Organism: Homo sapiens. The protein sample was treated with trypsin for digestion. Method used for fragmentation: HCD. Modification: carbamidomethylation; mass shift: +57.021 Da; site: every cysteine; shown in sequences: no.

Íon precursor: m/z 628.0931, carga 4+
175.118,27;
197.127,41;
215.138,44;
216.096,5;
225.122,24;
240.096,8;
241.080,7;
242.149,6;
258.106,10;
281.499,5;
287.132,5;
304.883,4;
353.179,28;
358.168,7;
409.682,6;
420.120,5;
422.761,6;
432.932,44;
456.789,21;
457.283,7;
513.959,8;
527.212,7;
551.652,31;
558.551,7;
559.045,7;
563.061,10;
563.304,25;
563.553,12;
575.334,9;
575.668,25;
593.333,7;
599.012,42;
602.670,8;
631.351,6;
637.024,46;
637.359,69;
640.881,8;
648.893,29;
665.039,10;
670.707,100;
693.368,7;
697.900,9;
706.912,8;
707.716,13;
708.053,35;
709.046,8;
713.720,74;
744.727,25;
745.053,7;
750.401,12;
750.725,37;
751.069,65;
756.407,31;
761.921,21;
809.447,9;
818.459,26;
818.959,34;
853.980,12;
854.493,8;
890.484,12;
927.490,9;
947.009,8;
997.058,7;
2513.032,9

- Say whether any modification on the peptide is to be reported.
  No, there is none to report.

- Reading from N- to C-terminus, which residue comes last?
  R, that is, arginine.

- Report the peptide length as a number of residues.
  The peptide has 21 residues.

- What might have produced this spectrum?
    ELQETNAALQDVRELLRQQVR - 0.99

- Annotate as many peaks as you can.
  175.118 (y1+) | 456.789 (y7++) | 648.893 (y10++) | 432.932 (y10+++) | 513.959 (y12+++) | 551.652 (y13+++) | 575.334 (y14+++) | 599.012 (y15+++) | 637.024 (y16+++) | 670.707 (y17+++) | 713.720 (y18+++) | 756.407 (y19+++) | 697.900 (y11-NH3++) | 761.921 (y12-NH3++) | 818.459 (y13-NH3++) | 853.980 (y14-NH3++) | 225.122 (b2-H2O+) | 353.179 (b3-H2O+) | 215.138 (a2+) | 216.096 (internal TN) | 240.096 (internal QE-H2O) | 242.149 (internal LQ) | 258.106 (internal QE) | 287.132 (internal TNA) | 358.168 (internal TNAA) | 637.359 (y16+++ M+1) | 818.959 (y13-NH3++ M+1)

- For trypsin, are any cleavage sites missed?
  2 skipped, after R13 and R17.

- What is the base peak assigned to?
  The peak at m/z 670.707 belongs to y17+++, i.e. the last 17 residues (TNAALQDVRELLRQQVR), charge 3+.